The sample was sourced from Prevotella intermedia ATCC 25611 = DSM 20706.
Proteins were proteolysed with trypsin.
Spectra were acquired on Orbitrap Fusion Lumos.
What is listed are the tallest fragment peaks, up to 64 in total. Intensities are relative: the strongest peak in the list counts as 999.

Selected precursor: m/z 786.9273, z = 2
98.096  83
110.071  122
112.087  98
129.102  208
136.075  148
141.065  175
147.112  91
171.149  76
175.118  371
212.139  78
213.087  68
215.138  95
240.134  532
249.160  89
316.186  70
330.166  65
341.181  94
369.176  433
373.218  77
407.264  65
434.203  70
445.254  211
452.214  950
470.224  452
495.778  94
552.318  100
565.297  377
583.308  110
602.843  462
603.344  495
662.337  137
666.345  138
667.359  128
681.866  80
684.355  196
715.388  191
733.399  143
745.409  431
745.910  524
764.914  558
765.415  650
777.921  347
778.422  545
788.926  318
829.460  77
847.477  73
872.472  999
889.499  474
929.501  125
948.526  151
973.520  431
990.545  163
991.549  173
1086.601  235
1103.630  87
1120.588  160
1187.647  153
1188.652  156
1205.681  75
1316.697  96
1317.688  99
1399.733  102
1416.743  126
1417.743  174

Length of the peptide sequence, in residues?
It has 14 residues.

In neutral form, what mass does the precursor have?
Taking the proton mass 1.00728 off the m/z and then multiplying by 2 gives 1571.840 Da.

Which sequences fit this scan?
(+26)-GGVETLTPISFNRR - 90%

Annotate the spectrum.
175.118: y1
889.499: y7
445.254: y7^2
990.545: y8
495.778: y8^2
1103.630: y9
552.318: y9^2
602.843: y10^2
667.359: y11^2
745.409: y13^2
141.065: b2
240.134: b3
369.176: b4
470.224: b5
583.308: b6
684.355: b7
662.337: y5-17
872.472: y7-17
973.520: y8-17
1086.601: y9-17
1187.647: y10-17
1316.697: y11-17
452.214: b5-18
565.297: b6-18
666.345: b7-18
212.139: a3
341.181: a4
777.921: prec-18^2
215.138: internal TL
316.186: internal TLT
330.166: internal VET
715.388: internal PISFNR
112.087: Imm-R-17
603.344: y10^2+i
745.910: y13^2+i
778.422: prec-18^2+i
991.549: y8+i
1188.652: y10-17+i